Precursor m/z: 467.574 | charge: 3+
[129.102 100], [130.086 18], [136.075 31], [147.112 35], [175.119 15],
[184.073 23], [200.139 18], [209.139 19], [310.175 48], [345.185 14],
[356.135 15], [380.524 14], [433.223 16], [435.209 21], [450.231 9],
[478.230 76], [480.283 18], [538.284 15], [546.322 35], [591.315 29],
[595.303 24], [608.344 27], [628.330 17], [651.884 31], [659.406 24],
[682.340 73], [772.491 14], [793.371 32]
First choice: KAYDLQSDAVYK
P(correct): 99%
Modified residues: none; Chemical formula: C63H97N15O21; Cleavages seen: 8 of 11; Neutral mass: 1399.700 Da; Residues the ladder does not order: K1-A2, Y3-D4, A9-V10
Annotated peaks:
mz,ion
129.102,y1-H2O+
478.230,b4+
682.340,y6+
310.175,y2+
147.112,y1+
793.371,y7-NH3+
136.075,imm(Y)
591.315,b5+
595.303,y5+
200.139,b2+
130.086,y1-NH3+
480.283,y4+
450.231,a4+

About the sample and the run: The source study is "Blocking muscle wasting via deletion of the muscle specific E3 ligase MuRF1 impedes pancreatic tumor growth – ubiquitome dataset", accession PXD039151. Source organism: Mus musculus. Sample conditions: material: tibialis anterior muscle (pooled); extract: diGly (K-ε-GG) ubiquitin remnant peptide enrichment. Cleaved with trypsin. The spectra come from Orbitrap Fusion Lumos, and fragmentation was by HCD.